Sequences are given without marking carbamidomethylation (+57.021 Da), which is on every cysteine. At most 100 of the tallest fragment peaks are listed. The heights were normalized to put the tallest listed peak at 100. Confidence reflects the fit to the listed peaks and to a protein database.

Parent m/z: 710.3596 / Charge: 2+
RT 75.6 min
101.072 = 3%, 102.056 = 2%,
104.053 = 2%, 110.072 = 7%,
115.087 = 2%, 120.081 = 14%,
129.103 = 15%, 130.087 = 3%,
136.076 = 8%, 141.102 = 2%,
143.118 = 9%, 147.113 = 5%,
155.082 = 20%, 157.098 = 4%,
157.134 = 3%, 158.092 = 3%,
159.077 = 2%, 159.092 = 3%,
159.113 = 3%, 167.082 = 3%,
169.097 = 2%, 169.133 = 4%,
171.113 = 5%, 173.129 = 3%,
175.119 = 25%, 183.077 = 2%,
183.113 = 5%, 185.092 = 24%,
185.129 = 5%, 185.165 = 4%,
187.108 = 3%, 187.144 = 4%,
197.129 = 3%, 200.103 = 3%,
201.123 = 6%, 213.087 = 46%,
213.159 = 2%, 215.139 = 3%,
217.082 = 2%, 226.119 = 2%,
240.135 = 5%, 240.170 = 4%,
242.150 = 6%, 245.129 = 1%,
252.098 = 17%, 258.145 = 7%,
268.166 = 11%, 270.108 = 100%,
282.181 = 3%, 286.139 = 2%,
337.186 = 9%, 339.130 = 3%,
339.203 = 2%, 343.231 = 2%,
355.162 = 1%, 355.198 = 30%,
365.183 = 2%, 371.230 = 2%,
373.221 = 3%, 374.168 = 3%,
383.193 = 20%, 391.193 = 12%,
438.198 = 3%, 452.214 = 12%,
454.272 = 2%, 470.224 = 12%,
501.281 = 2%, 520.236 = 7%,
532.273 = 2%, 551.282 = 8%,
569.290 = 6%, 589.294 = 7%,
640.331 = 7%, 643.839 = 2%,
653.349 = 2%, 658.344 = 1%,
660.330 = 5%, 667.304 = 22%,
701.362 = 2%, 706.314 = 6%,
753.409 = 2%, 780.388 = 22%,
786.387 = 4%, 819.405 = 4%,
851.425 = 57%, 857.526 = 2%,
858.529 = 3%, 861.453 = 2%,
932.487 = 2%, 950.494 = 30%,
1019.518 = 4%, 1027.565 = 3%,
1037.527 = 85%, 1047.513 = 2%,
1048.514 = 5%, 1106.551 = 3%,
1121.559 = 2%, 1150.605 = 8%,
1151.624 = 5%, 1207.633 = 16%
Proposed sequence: DPGLSVAIFESER
Match confidence: 99%
Also possible: nothing close
Calculated monoisotopic mass: 1418.7042 Da
Precursor error: +0.3 ppm
Matched intensity: 78%
Cleavages seen: 10 of 12
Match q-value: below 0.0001
Organism: Myxococcus xanthus
Order not fixed by the main ion series: D1-P2, S11-E12
Peak annotations: y1 175.119, y3 391.193, y4 520.236, y5 667.304, y6 780.388, y7 851.425, y8 950.494, y9 1037.527, y10 1150.605, y11 1207.633, b2 213.087, b3 270.108, b4 383.193, b5 470.224, b6 569.290, b7 640.331, b8 753.409, y1-NH3 158.092, y3-NH3 374.168, y8-H2O 932.487, y9-H2O 1019.518, y12-H2O++ 643.839, b3-H2O 252.098, b4-H2O 365.183, b5-H2O 452.214, b6-H2O 551.282, a2 185.092, a4 355.198, int. GL-CO 143.118, int. PG 155.082, int. AI-CO 157.134, int. SV-CO 159.113, int. SV-H2O 169.097, int. GL 171.113, int. LS-CO 173.129, int. LS-H2O 183.113, int. AI 185.129, int. SV 187.108, int. LS 201.123, int. ES 217.082, int. GLS-H2O 240.135, int. GLS 258.145, int. PGL 268.166, int. LSVA 371.230, immonium E 102.056, immonium F 120.081

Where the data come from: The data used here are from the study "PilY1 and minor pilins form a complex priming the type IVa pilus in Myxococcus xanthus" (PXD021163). The sample was obtained from Myxococcus xanthus DK 1622. Sample conditions: strain: DK1622 derivative. Proteolytic enzyme: trypsin. Instrument of acquisition: Q Exactive.